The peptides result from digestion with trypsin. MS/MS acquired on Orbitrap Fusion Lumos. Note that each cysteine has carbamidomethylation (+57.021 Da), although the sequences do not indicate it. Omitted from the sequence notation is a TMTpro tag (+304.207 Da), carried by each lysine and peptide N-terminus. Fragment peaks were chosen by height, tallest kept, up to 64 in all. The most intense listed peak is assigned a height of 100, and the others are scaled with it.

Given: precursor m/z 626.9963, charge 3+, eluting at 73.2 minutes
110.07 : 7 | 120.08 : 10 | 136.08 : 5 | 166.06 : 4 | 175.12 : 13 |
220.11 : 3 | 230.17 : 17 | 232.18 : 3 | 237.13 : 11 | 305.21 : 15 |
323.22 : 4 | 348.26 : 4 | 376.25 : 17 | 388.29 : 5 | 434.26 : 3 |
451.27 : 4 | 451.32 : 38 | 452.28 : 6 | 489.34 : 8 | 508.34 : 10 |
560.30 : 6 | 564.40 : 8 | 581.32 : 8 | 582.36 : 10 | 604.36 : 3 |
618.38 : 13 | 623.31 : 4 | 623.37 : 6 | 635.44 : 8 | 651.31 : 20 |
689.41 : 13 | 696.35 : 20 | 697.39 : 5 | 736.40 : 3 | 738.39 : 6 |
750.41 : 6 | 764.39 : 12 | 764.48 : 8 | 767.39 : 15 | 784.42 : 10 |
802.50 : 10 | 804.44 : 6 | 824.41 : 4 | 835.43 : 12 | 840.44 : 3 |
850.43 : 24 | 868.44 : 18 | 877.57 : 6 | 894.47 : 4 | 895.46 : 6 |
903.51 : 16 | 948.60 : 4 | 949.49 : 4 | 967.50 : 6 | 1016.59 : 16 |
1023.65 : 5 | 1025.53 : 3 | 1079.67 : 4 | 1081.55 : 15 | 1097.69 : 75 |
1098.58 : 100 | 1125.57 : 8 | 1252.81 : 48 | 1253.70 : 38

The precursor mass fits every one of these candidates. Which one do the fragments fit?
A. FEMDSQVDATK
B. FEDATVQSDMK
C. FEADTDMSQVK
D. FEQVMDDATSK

FEDATVQSDMK, labeled B. The number of matched b and y ions is 3 for A, 10 for B, 5 for C and 3 for D.

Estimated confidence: 99%
Assigned peaks: 120.08 [immonium F], 305.21 [cleaved tag], 451.32 [y1], 452.28 [b1], 581.32 [b2], 582.36 [y2], 696.35 [b3], 697.39 [y3], 767.39 [b4], 784.42 [y4], 840.44 [a5], 850.43 [b5-H2O], 868.44 [b5], 894.47 [y5-H2O], 895.46 [y5-NH3], 949.49 [b6-H2O], 967.50 [b6]
Probable co-eluting peptide: AELGEYIR [z=2] - 175.12 [y1], 451.27 [y3], 618.38 [b3], 750.41 [y6], 804.44 [b5]